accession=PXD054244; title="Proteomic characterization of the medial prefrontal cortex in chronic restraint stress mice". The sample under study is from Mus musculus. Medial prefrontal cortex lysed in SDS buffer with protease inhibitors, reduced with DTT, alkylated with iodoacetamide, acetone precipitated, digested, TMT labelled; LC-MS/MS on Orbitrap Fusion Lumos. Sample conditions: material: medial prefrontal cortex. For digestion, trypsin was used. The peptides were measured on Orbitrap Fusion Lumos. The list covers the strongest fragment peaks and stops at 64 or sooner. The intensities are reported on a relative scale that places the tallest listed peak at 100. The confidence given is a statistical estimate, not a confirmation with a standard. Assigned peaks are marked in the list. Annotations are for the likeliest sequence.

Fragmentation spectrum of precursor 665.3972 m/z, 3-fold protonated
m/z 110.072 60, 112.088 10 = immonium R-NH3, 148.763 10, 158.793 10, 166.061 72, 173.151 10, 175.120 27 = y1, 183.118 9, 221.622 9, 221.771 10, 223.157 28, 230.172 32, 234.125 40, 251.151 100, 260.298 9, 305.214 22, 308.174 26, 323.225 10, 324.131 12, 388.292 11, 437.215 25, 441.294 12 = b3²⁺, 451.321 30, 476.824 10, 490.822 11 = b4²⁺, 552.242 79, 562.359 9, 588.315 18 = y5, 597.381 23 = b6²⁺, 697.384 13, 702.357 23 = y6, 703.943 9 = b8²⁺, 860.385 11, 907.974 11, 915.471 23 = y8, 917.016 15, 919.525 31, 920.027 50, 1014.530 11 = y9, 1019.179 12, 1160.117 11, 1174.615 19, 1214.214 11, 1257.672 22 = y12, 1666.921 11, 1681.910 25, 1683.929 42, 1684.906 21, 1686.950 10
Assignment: [TMTpro]-K[TMTpro]GSVVNVNPTNTR
Conf.: 99%
Modifications: a TMTpro tag on the N-terminus and a TMTpro tag on K1 | Chemical formula: C73[13C]14H150N22[15N]4O26 | Monoisotopic mass: 1993.1566 Da | Matched intensity: 17% | Bond coverage: 8 of 12 | Measured neutral mass: 1993.170 Da | Stretches of unproven order: G2-S3, P9-T12